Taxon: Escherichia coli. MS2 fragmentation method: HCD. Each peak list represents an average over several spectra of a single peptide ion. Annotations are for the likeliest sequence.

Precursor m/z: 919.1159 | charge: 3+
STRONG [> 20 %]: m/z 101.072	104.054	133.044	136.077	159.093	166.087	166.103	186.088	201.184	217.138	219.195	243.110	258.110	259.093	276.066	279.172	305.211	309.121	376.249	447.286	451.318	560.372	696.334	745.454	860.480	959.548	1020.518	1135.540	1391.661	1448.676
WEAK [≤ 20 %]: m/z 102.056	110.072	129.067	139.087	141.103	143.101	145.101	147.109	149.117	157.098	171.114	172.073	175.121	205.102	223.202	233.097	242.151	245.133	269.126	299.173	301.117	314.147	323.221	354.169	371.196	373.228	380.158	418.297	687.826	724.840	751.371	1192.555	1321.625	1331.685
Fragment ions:
imm Q	101.072
imm E	102.056
imm M	104.054
int. AG	129.067
imm C(cam)	133.044
y1	166.087
int. GL	171.114
int. GN	172.073
int. NA	186.088
int. TM-CO	205.102
int. ML-CO	217.138
int. TM	233.097
int. LQ	242.151
int. AGN	243.110
int. ML	245.133
int. QE	258.110
int. DC[Carbamidomethyl]	276.066
y2	279.172
int. ALN	299.173
int. NAD	301.117
tag ion	305.211
int. GQAG	314.147
int. LQE	371.196
b1	376.249
b2	447.286
b3	560.372
y6	696.334
b5	745.454
b6	860.480
b7	1020.518
b8	1135.540
b9	1192.555
b11	1391.661
b12	1448.676
Suggested sequence: [iTRAQ8plex]-AALNADC[Carbamidomethyl]DGQAGLQELAGNATMLF (99%)
PTMs: an iTRAQ 8-plex tag on the N-terminus and carbamidomethylation on C7; Formula: C109[13C]7H187N32[15N]O40S2; Intensity explained: 67%; Backbone bonds with an ion: 13 of 23; Protein match: 1,4-dihydroxy-2-naphthoyl-CoA synthase (menB, P0ABU0); Location: 234-257; Residues the ladder does not order: N4-A5, Q10-A11, L13-G18, N19-M22